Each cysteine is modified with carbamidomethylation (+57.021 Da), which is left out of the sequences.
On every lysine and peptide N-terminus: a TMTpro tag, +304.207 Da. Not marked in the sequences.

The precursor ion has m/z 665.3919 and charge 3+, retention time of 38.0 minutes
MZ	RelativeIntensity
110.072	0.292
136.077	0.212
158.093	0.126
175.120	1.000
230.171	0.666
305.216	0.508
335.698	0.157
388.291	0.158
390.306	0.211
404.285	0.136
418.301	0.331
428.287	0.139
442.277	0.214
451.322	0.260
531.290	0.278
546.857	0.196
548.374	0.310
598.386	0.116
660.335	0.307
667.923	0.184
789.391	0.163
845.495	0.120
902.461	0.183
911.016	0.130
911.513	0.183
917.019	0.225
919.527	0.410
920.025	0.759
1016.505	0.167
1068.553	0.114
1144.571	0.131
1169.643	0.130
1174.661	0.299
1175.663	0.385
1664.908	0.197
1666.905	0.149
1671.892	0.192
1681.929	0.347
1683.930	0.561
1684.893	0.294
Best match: LKQNLEEQLDR (almost certain)
Mods: only the fixed ones | Calculated monoisotopic mass: 1993.1453 Da | Precursor error: +4.3 ppm | Bond coverage: 7 of 10 | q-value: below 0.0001 | Species: Mus musculus | Precursor neutral mass: 1993.154 Da | Residues whose order the peaks leave open: L5-E6, Q8-D10
Interpreted peaks:
158.093 → y1-NH3
175.120 → y1
305.216 → intact tag
390.306 → a1
418.301 → b1
531.290 → y4
546.857 → b4++
660.335 → y5
667.923 → b6++
902.461 → y7
1016.505 → y8
1144.571 → y9

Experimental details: The material is from Mus musculus. The sample was digested using trypsin. Measured on Orbitrap Fusion Lumos.